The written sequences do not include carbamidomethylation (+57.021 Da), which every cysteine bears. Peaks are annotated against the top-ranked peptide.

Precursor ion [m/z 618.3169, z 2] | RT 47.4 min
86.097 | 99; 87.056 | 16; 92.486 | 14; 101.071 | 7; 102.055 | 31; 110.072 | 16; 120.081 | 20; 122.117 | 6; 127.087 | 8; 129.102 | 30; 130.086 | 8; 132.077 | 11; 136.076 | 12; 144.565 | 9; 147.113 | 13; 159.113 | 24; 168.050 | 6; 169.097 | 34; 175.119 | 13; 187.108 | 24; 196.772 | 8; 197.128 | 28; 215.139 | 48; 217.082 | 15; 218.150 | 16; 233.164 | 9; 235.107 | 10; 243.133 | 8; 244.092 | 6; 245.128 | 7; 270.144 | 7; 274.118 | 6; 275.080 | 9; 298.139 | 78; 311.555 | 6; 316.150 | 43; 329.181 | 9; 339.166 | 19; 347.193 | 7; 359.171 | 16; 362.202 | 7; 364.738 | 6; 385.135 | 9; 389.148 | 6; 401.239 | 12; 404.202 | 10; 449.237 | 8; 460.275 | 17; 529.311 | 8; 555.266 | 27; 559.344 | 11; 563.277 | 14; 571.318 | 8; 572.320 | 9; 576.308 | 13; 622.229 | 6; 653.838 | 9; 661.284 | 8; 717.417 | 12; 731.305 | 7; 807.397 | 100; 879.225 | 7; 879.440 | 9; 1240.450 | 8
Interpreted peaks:
- 147.113: y1
- 362.202: y3
- 449.237: y4
- 563.277: y5
- 807.397: y7
- 404.202: y7^2
- 187.108: b2
- 316.150: b3
- 129.102: y1-H2O
- 130.086: y1-NH3
- 169.097: b2-H2O
- 298.139: b3-H2O
- 159.113: a2
- 215.139: internal EI-CO
- 217.082: internal SE
- 243.133: internal EI
- 245.128: internal PF
- 359.171: internal PFN
- 86.097: imm. L/I
- 87.056: imm. N
- 102.055: imm. E
- 120.081: imm. F
Proposed peptide: VSEIPFNSTNK - secure
Modified residues: none; Precursor error: -0.1 ppm; Share of listed intensity explained: 60%; Species: Dicentrarchus labrax; Residues whose order the peaks leave open: V1-S2, P5-F6, T9-N10

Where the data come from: The sample was obtained from Dicentrarchus labrax. Conditions of this sample: material: liver; time: 85 days of feeding. Digestion enzyme: trypsin. MS/MS acquired on Q Exactive.